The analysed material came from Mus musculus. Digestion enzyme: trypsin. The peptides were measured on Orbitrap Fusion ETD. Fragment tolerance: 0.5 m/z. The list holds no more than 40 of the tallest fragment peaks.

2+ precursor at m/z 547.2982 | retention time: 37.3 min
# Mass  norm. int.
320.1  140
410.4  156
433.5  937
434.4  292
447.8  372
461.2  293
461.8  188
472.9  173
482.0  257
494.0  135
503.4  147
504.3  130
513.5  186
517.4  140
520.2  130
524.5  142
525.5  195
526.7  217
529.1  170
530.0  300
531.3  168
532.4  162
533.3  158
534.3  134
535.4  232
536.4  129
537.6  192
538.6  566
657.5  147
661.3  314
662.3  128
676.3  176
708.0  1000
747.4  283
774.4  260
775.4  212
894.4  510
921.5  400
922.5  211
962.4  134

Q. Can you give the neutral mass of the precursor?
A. The m/z less the proton mass (1.00728), all multiplied by 2, is 1092.582 Da.

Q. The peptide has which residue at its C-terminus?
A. Leucine or isoleucine (L/I).

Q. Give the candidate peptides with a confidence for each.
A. TAFIKDQSAL
Match confidence: 99%

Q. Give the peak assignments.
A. b3 = 320.1; y8 2+ = 461.2; precursor-H2O 2+ = 538.6; y6 = 661.3; y6 isotope = 662.3; b6 = 676.3; y7 = 774.4; y8 = 921.5; y8 isotope = 922.5; b9 = 962.4

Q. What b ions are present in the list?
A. b3, b6 and b9.

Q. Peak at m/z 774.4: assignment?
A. m/z 774.4 is y7: the last 7 residues (IKDQSAL), charge 1+.

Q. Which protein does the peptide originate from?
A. Furin (Furin, P23188), residues 784 to 793 (other genes whose proteins hold it: 1).